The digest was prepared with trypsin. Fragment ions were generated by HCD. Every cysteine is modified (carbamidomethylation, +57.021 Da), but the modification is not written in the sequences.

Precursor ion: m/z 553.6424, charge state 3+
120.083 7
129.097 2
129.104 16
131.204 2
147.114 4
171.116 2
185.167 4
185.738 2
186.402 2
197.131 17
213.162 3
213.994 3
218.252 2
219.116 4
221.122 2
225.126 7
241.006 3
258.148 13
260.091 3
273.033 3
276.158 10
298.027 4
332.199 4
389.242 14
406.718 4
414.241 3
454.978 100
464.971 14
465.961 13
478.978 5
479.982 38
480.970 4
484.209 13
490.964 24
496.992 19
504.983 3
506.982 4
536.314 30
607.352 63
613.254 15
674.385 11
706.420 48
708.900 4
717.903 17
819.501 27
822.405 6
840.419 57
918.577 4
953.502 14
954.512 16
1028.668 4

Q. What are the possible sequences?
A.
1) [-17.0265]-QLSDGEKVLVAFLEK - 99%

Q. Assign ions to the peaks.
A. 120.083 immonium F, 129.104 y1-H2O, 147.114 y1, 171.116 VA internal, 185.167 VL-CO internal, 197.131 a2, 213.162 VL internal, 219.116 AF internal, 225.126 b2, 258.148 y2-H2O, 260.091 SDG internal, 276.158 y2, 332.199 AFL internal, 389.242 y3, 414.241 GEKV internal, 484.209 b5, 536.314 y4, 607.352 y5, 613.254 b6, 674.385 y12^2, 706.420 y6, 708.900 y13-H2O^2, 717.903 y13^2, 819.501 y7, 822.405 b8-H2O, 840.419 b8, 918.577 y8, 953.502 b9, 954.512 b9 13C, 1028.668 y9-H2O

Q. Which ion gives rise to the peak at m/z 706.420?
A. The peak at m/z 706.420 is the ion y6, which here means the last 6 residues (VAFLEK), charge 1+.

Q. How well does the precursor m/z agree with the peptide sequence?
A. m/z calculated: 553.6382. Resulting error: +7.6 ppm.

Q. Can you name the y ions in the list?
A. y1, y2, y3, y4, y5, y6, y7, y8, y12 and y13.